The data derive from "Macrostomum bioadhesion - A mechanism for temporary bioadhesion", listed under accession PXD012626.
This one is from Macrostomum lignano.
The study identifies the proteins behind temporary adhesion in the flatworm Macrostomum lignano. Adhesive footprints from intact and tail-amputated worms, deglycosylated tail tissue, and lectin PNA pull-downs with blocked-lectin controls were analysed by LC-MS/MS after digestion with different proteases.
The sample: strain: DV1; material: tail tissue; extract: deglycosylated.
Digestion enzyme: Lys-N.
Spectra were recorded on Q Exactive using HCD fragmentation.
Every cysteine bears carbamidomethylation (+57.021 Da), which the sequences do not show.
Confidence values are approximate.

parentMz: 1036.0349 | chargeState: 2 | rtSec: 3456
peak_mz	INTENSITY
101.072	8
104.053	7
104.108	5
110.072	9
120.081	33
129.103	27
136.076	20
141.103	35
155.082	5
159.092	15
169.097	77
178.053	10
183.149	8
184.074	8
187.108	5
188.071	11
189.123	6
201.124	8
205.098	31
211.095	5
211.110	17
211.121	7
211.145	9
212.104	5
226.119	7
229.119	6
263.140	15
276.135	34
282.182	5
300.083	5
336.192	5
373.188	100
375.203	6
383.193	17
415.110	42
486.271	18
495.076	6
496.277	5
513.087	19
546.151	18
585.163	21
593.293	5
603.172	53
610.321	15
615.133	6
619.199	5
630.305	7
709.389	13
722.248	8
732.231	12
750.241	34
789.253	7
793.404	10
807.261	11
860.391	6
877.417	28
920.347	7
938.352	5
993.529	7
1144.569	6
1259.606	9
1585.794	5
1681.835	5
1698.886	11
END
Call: KNTGQAGGYPGLDLNVLPAW - 0.90
Mods: none
Error: +0.9 ppm
Matched intensity: 37%
Backbone bonds with an ion: 7 of 19
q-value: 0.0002
Peak assignments: imm. Q at 101.07, imm. Y at 136.08, imm. W at 159.09, y1 at 205.10, b2-NH3 at 226.12, y2 at 276.14, internal LPA at 282.18, y3 at 373.19, internal PGLD at 383.19, y4 at 486.27, internal PGLDL at 496.28, internal PGLDLN at 610.32, b13²⁺ at 630.31, b16²⁺ at 793.40, b9-NH3 at 860.39, b9 at 877.42, b12 at 1144.57, b13 at 1259.61, b16 at 1585.79, b17 at 1698.89